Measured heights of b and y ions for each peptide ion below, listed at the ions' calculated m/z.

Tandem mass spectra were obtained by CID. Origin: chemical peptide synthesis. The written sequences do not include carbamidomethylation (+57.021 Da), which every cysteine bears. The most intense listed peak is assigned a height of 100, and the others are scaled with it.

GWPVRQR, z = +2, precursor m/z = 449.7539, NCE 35
pic 175.119 / 11 [y1]
pic 244.108 / 21 [b2]
pic 298.669 / 8 [b5 2+]
pic 303.178 / 6 [y2]
pic 328.204 / 100 [y5 2+]
pic 341.161 / 2 [b3]
pic 421.243 / 69 [y6 2+]
pic 440.229 / 45 [b4]
pic 459.279 / 2 [y3]
pic 558.347 / 4 [y4]
pic 596.330 / 8 [b5]
pic 655.400 / 26 [y5]
pic 724.389 / 12 [b6]

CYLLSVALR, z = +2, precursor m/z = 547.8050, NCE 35
pic 175.119 / 7 [y1]
pic 288.203 / 11 [y2]
pic 324.101 / 42 [b2]
pic 359.240 / 24 [y3]
pic 437.185 / 100 [b3]
pic 458.309 / 22 [y4]
pic 467.790 / 1 [y8 2+]
pic 545.341 / 1 [y5]
pic 637.301 / 8 [b5]
pic 658.425 / 96 [y6]
pic 736.370 / 4 [b6]
pic 771.509 / 99 [y7]
pic 807.407 / 4 [b7]
pic 920.491 / 2 [b8]
pic 934.572 / 2 [y8]

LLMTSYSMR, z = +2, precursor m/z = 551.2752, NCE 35
pic 175.119 / 1 [y1]
pic 227.175 / 29 [b2]
pic 306.159 / 3 [y2]
pic 358.216 / 6 [b3]
pic 393.191 / 8 [y3]
pic 438.191 / 18 [y7 2+]
pic 459.264 / 8 [b4]
pic 494.733 / 2 [y8 2+]
pic 556.255 / 2 [y4]
pic 643.287 / 18 [y5]
pic 709.359 / 3 [b6]
pic 744.334 / 39 [y6]
pic 796.391 / 1 [b7]
pic 875.375 / 100 [y7]
pic 988.459 / 2 [y8]

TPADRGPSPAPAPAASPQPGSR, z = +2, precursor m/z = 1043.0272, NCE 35
pic 416.225 / 2 [y4]
pic 641.337 / 4 [y6]
pic 728.369 / 2 [y7]
pic 850.945 / 100 [y18 2+]
pic 908.458 / 8 [y19 2+]
pic 943.977 / 9 [y20 2+]
pic 950.469 / 4 [b10]
pic 967.496 / 6 [y10]
pic 1118.559 / 4 [b12]
pic 1135.585 / 6 [y12]
pic 1286.649 / 2 [b14]
pic 1303.675 / 6 [y14]
pic 1487.760 / 4 [y16]
pic 1544.782 / 8 [y17]
pic 1669.829 / 4 [b18]